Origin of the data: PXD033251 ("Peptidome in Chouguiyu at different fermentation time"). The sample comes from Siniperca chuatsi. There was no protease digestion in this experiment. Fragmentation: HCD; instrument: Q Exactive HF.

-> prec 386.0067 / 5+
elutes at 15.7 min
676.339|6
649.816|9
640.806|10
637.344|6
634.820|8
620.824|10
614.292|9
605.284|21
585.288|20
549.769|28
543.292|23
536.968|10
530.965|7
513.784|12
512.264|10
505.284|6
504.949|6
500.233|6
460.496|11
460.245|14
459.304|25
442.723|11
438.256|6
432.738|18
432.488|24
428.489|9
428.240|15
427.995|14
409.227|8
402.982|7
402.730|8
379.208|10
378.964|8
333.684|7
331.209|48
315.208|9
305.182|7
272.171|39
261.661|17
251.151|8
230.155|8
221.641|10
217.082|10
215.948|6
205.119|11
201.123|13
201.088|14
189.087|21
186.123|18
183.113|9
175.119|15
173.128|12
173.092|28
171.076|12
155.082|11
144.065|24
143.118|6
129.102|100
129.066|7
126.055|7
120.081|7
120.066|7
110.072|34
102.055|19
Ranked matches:
- TDTGKTVTVKEEDIHPR, 0.99
Mods: none | Chemical formula: C81H136N24O30 | Share of listed intensity explained: 22% | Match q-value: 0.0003 | Measured neutral mass: 1924.997 Da | Stretches of unproven order: T1-D2, G4-V9, K10-E12
Fragment matches:
676.339|6 none
649.816|9 none
640.806|10 none
637.344|6 y(5)
634.820|8 none
620.824|10 none
614.292|9 none
605.284|21 none
585.288|20 none
549.769|28 none
543.292|23 none
536.968|10 y(14) 3+
530.965|7 none
513.784|12 none
512.264|10 y(8) 2+
505.284|6 y(4)-NH3
504.949|6 none
500.233|6 none
460.496|11 none
460.245|14 none
459.304|25 none
442.723|11 none
438.256|6 none
432.738|18 none
432.488|24 none
428.489|9 none
428.240|15 none
427.995|14 none
409.227|8 y(3)
402.982|7 none
402.730|8 none
379.208|10 none
378.964|8 none
333.684|7 none
331.209|48 none
315.208|9 none
305.182|7 none
272.171|39 y(2)
261.661|17 y(4) 2+
251.151|8 none
230.155|8 none
221.641|10 none
217.082|10 b(2)
215.948|6 none
205.119|11 y(3) 2+
201.123|13 none
201.088|14 none
189.087|21 a(2)
186.123|18 none
183.113|9 none
175.119|15 y(1)
173.128|12 none
173.092|28 none
171.076|12 none
155.082|11 none
144.065|24 none
143.118|6 none
129.102|100 none
129.066|7 none
126.055|7 none
120.081|7 none
120.066|7 none
110.072|34 H immonium
102.055|19 E immonium